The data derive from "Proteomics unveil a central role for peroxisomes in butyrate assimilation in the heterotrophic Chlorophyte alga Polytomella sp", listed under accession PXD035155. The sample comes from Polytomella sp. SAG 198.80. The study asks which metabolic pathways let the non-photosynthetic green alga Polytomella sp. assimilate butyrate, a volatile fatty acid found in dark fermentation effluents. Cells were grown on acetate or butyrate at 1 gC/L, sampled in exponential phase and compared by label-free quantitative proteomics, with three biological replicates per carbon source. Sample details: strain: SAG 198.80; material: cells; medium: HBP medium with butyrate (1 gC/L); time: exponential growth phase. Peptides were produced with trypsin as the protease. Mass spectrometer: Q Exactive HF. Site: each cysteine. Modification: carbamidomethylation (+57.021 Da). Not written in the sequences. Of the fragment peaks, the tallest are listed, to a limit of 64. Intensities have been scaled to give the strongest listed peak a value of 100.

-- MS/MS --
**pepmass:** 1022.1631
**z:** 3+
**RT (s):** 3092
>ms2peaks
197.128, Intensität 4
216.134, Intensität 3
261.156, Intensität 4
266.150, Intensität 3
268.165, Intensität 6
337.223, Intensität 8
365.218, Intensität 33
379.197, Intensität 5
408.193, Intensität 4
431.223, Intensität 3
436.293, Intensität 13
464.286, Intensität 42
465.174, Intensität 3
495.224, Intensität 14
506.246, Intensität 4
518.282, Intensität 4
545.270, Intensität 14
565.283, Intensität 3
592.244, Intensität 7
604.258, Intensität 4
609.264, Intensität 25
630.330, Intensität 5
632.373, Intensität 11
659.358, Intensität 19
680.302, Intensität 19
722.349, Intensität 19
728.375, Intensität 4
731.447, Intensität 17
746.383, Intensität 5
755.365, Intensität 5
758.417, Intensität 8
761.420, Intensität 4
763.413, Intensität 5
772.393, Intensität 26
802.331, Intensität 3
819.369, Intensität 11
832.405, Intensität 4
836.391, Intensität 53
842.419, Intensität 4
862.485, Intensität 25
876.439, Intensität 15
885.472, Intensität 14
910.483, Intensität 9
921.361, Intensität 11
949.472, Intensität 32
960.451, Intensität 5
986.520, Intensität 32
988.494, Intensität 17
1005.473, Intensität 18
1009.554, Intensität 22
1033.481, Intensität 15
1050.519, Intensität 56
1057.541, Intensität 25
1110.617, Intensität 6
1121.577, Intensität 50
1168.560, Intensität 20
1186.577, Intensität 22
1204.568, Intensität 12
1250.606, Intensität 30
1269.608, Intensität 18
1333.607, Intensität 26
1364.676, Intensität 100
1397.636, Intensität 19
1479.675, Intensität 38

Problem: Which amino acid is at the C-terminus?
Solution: Lysine, written K.

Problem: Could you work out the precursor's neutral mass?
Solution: From (m/z − 1.00728) × 3 we get 3063.467 Da.

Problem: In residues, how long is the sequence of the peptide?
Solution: 29 amino acid residues.

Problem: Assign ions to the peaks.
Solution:
  261.156 y2
  408.193 y3
  495.224 y4
  609.264 y5
  722.349 y6
  836.391 y7
  949.472 y8
  1050.519 y9
  1250.606 y11
  1397.636 y12
  197.128 b2
  365.218 b4
  464.286 b5
  731.447 b8
  862.485 b9
  1009.554 b10
  431.223 y4-64
  545.270 y5-64
  592.244 y5-17
  772.393 y7-64
  819.369 y7-17
  885.472 y8-64
  986.520 y9-64
  337.223 a4
  436.293 a5
  266.150 PPA internal
  268.165 PAV internal
  659.358 PGIMFL internal

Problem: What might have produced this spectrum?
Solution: VPPAVPGIMFLSGGQSEM[+15.9949]EATLNLNSM[+15.9949]NK
P(correct): 99%
Probable co-eluting peptide: SKYWDPVYEDAMDLIAK/2 at m/z 1022.49, with b2 216.134, b3 379.197, b5 680.302, y7 761.420, y10 1168.560, y12 1364.676